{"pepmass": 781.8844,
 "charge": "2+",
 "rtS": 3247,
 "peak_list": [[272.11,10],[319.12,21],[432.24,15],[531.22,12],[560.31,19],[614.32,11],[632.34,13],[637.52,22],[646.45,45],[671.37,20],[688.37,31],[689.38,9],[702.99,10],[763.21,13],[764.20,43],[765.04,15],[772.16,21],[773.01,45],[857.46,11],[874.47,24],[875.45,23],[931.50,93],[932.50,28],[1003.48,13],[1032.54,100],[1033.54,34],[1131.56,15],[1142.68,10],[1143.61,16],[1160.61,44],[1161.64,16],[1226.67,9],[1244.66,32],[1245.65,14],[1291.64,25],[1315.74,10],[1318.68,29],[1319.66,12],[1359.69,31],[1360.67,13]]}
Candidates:
1. TGIMQTGWQQIDGK: 99%
Theoretical neutral mass: 1561.7559 Da
Intensity explained: 85%
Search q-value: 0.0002
Protein's organism: Clostridioides difficile
Neutral mass: 1561.754 Da
Order not fixed by the main ion series: T1-G2, G13-K14
What each peak is:
y9 1032.54
y8 931.50
y11++ 646.45
prec-H2O++ 773.01
y10 1160.61
y9 isotope 1033.54
b11 1244.66
b12 1359.69
y6 688.37
y8 isotope 932.50
y11 1291.64
y7 874.47
b8 875.45
y11-H2O++ 637.52
y3 319.12
b7-H2O or y6-NH3 671.37
y5 560.31
y10 isotope 1161.64
y10-NH3 1143.61
y4 432.24
b10 1131.56
b11 isotope 1245.65
b9 1003.48
b12 isotope 1360.67
b6 632.34
b5 531.22
b8-H2O or y7-NH3 857.46
b6-H2O 614.32
y10-H2O 1142.68
b3 272.11
y12++ 702.99
b7 689.38
b11-H2O 1226.67

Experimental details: This sample is of Clostridioides difficile 630 origin. Recorded for this sample: strain: 630Δerm; material: cells; extract: cytosolic protein fraction; medium: brain heart infusion (BHI) complex medium; time: late exponential phase; internal standard: 15N-labelled cells grown on 15N-CDCM. Proteolysis: trypsin. How were the spectra acquired? On LTQ Orbitrap Velos, using CID. Fragment m/z values are accurate only to about 0.5.